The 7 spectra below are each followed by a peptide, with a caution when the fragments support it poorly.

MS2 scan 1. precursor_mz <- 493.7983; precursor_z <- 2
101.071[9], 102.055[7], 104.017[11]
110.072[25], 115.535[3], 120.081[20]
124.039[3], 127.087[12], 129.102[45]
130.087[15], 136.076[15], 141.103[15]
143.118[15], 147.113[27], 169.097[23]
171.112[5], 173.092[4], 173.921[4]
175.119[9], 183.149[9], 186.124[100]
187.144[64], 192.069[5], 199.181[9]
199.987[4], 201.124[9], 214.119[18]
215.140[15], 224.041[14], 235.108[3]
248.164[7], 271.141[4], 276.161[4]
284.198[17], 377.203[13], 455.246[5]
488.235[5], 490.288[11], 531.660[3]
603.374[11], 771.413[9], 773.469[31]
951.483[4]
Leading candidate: no confident match
Precursor neutral mass: 985.582 Da

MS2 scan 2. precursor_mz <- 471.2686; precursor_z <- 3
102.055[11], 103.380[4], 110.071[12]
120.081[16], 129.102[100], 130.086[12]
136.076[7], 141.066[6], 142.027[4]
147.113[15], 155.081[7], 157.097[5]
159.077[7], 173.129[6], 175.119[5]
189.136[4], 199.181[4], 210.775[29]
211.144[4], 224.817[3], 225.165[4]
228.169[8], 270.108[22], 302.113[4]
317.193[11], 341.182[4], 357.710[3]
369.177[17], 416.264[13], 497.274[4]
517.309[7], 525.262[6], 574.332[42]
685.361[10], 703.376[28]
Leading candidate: VKPGDVLEGTVQR(me) (confidence 85%); alternatively none of these (confidence 15%)
Formula: C61H106N18O20
Error: +0.6 ppm
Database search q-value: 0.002
Precursor neutral mass: 1410.784 Da
Assignments: 102.055: Imm-E | 189.136: y1 | 211.144: b2-17 | 228.169: b2 | 270.108: internal-PGD | 317.193: y2 | 369.177: internal-PGDV | 416.264: y3 | 497.274: b5 | 517.309: y4 | 574.332: y5 | 685.361: y6-18 | 703.376: y6

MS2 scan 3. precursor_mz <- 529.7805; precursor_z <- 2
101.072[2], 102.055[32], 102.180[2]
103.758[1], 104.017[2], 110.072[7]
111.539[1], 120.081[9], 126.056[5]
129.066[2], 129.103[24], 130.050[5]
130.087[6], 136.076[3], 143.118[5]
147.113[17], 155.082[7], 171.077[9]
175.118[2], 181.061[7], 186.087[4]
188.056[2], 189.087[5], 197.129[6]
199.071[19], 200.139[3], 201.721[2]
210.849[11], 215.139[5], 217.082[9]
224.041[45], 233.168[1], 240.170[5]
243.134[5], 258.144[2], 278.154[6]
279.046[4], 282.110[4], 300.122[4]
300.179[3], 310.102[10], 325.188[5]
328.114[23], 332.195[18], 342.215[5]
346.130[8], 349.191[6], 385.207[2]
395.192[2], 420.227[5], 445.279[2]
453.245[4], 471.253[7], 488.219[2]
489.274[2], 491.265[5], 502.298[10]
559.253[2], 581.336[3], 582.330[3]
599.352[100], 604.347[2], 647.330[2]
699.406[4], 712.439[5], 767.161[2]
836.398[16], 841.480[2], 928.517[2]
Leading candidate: ESELPGIGQK with an M+1 precursor (confidence 99%)
Formula: C45H76N12O17
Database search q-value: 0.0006
Precursor neutral mass: 1057.546 Da (M+1 peak)
Assignments: 101.072: Imm-Q | 102.055: a1 | 129.103: y1-18 | 130.087: y1-17 | 147.113: y1 | 155.082: internal-PG | 186.087: internal-GQ | 189.087: a2 | 199.071: b2-18 | 215.139: internal-EL-28 | 217.082: b2 | 243.134: internal-EL | 258.144: y2-17 | 300.179: y6(2+) | 325.188: internal-PGIG | 328.114: b3-18 | 332.195: y3 | 346.130: b3 | 445.279: y4 | 453.245: internal-PGIGQ | 502.298: y5 | 582.330: y6-17 | 599.352: y6 | 712.439: y7 | 841.480: y8 | 928.517: y9

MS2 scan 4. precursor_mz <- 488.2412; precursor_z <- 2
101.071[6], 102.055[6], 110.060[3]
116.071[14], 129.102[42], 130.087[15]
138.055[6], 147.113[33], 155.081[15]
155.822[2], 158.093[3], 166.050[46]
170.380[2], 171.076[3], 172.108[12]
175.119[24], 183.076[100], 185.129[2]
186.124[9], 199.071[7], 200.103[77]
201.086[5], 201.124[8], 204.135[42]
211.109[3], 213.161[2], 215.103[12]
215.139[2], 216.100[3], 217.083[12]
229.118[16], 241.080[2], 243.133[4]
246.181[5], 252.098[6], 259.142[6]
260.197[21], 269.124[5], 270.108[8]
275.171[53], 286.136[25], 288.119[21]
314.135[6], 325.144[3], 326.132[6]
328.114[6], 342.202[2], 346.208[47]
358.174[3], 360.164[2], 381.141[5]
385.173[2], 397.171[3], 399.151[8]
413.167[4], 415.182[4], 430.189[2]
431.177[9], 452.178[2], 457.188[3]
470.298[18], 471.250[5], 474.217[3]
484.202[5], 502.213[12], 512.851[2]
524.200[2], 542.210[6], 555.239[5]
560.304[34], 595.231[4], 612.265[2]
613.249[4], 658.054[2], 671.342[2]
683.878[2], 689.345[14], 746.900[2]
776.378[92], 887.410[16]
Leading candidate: AQSEAE(me)AAGK (confidence 90%)
Formula: C39H66N12O17
Error: +1.0 ppm
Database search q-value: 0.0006
Precursor neutral mass: 974.468 Da
Assignments: 101.071: Imm-Q | 102.055: Imm-E | 129.102: y1-18 | 130.087: y1-17 | 147.113: y1 | 172.108: a2 | 183.076: b2-17 | 186.124: y2-18 | 199.071: internal-SE-18 | 200.103: b2 | 201.086: internal-EA | 204.135: y2 | 215.103: internal-AE(me) | 216.100: internal-QS | 217.083: internal-SE | 259.142: a3 | 269.124: b3-18 | 270.108: b3-17 | 275.171: y3 | 288.119: internal-SEA | 346.208: y4 | 399.151: b4-17 | 415.182: internal-EAE(me)A | 431.177: internal-SEAE(me) | 560.304: y6 | 612.265: b6-18 | 613.249: b6-17 | 671.342: y7-18 | 689.345: y7 | 776.378: y8 | 887.410: y9-17

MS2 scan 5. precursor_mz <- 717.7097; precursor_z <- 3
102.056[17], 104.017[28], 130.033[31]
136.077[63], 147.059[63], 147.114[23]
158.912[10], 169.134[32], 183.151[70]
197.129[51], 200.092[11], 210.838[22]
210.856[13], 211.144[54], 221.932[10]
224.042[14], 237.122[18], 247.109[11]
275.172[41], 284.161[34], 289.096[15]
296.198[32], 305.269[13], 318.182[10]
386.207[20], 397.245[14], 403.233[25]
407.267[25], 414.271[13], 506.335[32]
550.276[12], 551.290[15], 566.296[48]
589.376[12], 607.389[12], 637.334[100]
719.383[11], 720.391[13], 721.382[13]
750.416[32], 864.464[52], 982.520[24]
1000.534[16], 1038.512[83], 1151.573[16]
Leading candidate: PLPVVTYTEIC[+71.0371]NLAYQGAK (confidence 90%)
Precursor neutral mass: 2150.107 Da
Assignments: 102.056: Imm-E | 136.077: Imm-Y | 147.114: y1 | 169.134: internal-PV-28 | 183.151: a2 | 197.129: internal-PV | 211.144: b2 | 275.172: y3 | 289.096: internal-C[+71.0371]N | 296.198: internal-PVV | 386.207: y4-17 | 397.245: internal-PVVT | 403.233: y4 | 407.267: b4 | 506.335: b5 | 566.296: y5 | 589.376: b6-18 | 607.389: b6 | 637.334: y6 | 750.416: y7 | 864.464: y8 | 982.520: b9-18 | 1000.534: b9 | 1038.512: y9 | 1151.573: y10

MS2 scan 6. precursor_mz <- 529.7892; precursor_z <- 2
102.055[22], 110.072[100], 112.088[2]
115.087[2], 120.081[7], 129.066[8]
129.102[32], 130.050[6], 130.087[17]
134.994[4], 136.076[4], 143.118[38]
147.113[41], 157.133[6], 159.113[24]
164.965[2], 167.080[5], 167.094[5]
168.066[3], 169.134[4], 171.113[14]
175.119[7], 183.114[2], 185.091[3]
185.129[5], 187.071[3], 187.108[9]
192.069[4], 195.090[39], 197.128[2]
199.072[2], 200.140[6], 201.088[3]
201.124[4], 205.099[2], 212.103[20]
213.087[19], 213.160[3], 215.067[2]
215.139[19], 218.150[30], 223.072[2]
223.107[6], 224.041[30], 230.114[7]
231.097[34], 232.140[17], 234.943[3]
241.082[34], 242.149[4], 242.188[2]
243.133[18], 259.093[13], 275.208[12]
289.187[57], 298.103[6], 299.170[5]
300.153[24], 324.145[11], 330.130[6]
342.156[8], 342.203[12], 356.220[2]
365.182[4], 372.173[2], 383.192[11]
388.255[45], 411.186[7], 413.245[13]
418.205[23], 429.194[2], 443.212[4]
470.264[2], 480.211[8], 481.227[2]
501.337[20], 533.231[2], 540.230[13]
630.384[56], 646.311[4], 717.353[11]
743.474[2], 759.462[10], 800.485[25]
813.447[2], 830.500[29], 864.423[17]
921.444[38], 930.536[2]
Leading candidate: unknown
Precursor neutral mass: 1057.564 Da

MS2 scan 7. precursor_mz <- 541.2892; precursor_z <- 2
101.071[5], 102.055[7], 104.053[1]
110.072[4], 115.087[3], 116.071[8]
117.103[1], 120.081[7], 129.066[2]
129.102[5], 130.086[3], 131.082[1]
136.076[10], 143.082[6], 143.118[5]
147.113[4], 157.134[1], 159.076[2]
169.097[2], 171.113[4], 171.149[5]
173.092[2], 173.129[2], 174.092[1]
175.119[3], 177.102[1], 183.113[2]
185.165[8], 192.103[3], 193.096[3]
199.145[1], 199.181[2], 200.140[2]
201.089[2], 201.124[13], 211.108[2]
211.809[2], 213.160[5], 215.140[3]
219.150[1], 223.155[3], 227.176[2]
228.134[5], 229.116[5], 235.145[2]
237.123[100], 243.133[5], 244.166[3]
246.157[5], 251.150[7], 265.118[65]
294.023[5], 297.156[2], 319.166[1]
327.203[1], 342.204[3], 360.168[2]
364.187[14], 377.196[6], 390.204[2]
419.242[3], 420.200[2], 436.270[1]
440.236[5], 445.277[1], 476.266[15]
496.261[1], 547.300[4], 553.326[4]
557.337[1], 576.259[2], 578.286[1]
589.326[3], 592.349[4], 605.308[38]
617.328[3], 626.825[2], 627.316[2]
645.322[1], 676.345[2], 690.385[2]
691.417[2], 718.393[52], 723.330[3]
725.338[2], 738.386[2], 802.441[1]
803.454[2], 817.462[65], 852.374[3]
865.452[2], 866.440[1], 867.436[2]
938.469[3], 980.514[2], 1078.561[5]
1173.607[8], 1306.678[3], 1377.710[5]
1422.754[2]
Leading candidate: TYVIEVMGR(me) (confidence 60%); alternatively none of these (confidence 40%)
Precursor neutral mass: 1080.564 Da
Assignments: 102.055: Imm-E | 104.053: Imm-M | 136.076: Imm-Y | 185.165: internal-VI-28 | 213.160: internal-VI | 215.140: internal-IE-28 | 237.123: a2 | 243.133: internal-IE | 246.157: y2 | 265.118: b2 | 342.204: internal-VIE | 360.168: y3-17 | 364.187: b3 | 377.196: y3 | 476.266: y4 | 605.308: y5 | 718.393: y6 | 817.462: y7

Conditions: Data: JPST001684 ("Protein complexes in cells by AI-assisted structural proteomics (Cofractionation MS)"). Biological source: Bacillus subtilis subsp. subtilis str. 168. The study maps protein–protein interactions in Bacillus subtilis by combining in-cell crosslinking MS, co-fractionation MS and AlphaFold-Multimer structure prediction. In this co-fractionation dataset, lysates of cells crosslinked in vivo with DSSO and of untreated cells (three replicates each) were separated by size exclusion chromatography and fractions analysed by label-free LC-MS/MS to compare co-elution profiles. Protease used: trypsin. The mass spectrometer was Q Exactive.